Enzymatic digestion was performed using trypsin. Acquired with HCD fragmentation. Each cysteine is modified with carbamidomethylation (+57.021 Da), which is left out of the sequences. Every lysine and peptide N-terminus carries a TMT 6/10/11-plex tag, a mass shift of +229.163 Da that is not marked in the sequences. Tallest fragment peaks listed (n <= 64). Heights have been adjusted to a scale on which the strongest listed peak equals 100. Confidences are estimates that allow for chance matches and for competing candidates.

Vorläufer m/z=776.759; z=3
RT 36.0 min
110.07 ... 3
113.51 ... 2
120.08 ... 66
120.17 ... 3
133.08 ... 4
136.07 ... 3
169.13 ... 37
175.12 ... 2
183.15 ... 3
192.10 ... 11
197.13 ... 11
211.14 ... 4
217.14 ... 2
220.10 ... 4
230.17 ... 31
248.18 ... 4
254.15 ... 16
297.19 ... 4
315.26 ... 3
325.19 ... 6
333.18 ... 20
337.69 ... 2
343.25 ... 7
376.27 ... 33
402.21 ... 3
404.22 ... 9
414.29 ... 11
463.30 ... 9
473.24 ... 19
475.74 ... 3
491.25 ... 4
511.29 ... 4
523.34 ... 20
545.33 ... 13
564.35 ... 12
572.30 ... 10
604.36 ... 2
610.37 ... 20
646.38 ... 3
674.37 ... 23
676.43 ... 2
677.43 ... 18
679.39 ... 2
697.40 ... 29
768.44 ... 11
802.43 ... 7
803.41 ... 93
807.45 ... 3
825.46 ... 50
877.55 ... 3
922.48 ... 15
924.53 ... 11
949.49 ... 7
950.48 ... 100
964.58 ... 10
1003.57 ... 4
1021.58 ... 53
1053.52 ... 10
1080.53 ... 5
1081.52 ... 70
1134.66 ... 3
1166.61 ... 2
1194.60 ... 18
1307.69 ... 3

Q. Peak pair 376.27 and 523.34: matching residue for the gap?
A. The step is 147.07; phenylalanine (F) has residue mass 147.07 and matches it.

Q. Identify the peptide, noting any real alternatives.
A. LAMQ[+0.9840]EFMILPVGASSFK [confident]

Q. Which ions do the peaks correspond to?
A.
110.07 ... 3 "?"
113.51 ... 2 "?"
120.08 ... 66 "Imm-F"
120.17 ... 3 "?"
133.08 ... 4 "?"
136.07 ... 3 "?"
169.13 ... 37 "internal PV-CO"
175.12 ... 2 "?"
183.15 ... 3 "internal LP-CO"
192.10 ... 11 "?"
197.13 ... 11 "internal PV"
211.14 ... 4 "internal LP"
217.14 ... 2 "?"
220.10 ... 4 "?"
230.17 ... 31 "tag ion"
248.18 ... 4 "?"
254.15 ... 16 "internal PVG"
297.19 ... 4 "?"
315.26 ... 3 "a1"
325.19 ... 6 "internal PVGA"
333.18 ... 20 "?"
337.69 ... 2 "?"
343.25 ... 7 "b1"
376.27 ... 33 "y1"
402.21 ... 3 "?"
404.22 ... 9 "?"
414.29 ... 11 "b2"
463.30 ... 9 "?"
473.24 ... 19 "?"
475.74 ... 3 "?"
491.25 ... 4 "?"
511.29 ... 4 "y8++"
523.34 ... 20 "y2"
545.33 ... 13 "b3"
564.35 ... 12 "?"
572.30 ... 10 "?"
604.36 ... 2 "?"
610.37 ... 20 "y3"
646.38 ... 3 "a4"
674.37 ... 23 "b4"
676.43 ... 2 "?"
677.43 ... 18 "?"
679.39 ... 2 "y4-H2O"
697.40 ... 29 "y4"
768.44 ... 11 "y5"
802.43 ... 7 "?"
803.41 ... 93 "b5"
807.45 ... 3 "y6-H2O"
825.46 ... 50 "y6"
877.55 ... 3 "?"
922.48 ... 15 "a6"
924.53 ... 11 "y7"
949.49 ... 7 "?"
950.48 ... 100 "b6"
964.58 ... 10 "?"
1003.57 ... 4 "y8-H2O"
1021.58 ... 53 "y8"
1053.52 ... 10 "a7"
1080.53 ... 5 "?"
1081.52 ... 70 "b7"
1134.66 ... 3 "y9"
1166.61 ... 2 "a8"
1194.60 ... 18 "b8"
1307.69 ... 3 "b9"

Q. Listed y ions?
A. y1, y2, y3, y4, y5, y6, y7, y8 and y9.

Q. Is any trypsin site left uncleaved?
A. None present.

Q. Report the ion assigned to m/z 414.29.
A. The ion b2 gives the peak at m/z 414.29; it corresponds to the first 2 residues (LA), charge 1+.

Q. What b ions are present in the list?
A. b1, b2, b3, b4, b5, b6, b7, b8 and b9.